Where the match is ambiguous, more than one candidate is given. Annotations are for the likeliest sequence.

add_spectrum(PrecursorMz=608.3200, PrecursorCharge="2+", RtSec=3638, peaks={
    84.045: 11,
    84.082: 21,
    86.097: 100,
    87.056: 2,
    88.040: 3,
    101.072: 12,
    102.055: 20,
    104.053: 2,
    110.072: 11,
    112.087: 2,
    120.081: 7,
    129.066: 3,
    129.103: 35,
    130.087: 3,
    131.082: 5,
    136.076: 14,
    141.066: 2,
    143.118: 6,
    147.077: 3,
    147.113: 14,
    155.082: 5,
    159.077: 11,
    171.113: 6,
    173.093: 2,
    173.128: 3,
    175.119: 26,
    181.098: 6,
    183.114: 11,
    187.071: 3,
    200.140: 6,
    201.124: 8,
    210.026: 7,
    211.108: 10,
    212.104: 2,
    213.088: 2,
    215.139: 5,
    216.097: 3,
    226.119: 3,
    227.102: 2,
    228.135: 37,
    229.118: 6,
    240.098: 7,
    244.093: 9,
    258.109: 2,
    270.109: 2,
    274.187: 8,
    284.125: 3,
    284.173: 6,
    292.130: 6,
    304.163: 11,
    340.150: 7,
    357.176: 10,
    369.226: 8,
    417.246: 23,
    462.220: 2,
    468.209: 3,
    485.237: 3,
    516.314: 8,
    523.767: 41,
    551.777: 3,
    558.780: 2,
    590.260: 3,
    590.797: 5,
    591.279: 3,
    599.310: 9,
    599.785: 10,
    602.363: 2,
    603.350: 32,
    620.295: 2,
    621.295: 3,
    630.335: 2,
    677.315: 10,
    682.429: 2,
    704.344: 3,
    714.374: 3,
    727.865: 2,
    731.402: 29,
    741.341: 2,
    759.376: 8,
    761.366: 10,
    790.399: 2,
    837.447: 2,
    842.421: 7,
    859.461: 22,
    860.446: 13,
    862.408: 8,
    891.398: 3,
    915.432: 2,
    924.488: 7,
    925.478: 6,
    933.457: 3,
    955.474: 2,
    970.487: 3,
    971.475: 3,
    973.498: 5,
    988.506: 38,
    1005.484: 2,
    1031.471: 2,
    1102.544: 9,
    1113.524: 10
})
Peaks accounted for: y1 = 175.119, y2 = 304.163, y3 = 417.246, y4 = 516.314, y5 = 603.350, y6 = 731.402, y7 = 859.461, y8 = 988.506, y9 = 1102.544, y9^2 = 551.777, b2 = 228.135, b3 = 357.176, b4 = 485.237, y6-NH3 = 714.374, y7-NH3 = 842.421, y8-H2O = 970.487, y8-NH3 = 971.475, b2-NH3 = 211.108, b3-NH3 = 340.150, b4-NH3 = 468.209, a2 = 200.140, precursor-H2O^2 = 599.310, internal QS = 216.097, internal EQ-H2O = 240.098, internal NE = 244.093, internal EQ = 258.109, immonium E-H2O = 84.045, immonium L/I = 86.097, immonium N = 87.056, immonium Q = 101.072, immonium E = 102.055, immonium R-NH3 = 112.087
Peptide call: LNEQQSVLQ(+0.98)R
How sure: 99%
Lower-ranked matches: nothing close
Chemical formula: C50H86N16O19
Mass error: -0.1 ppm
Share of listed intensity explained: 52%
Taxon: Homo sapiens
Precursor neutral mass: 1214.625 Da

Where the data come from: The material is from Homo sapiens. The sample: material: glioblastoma cell line cells. Precursor fragmentation: HCD.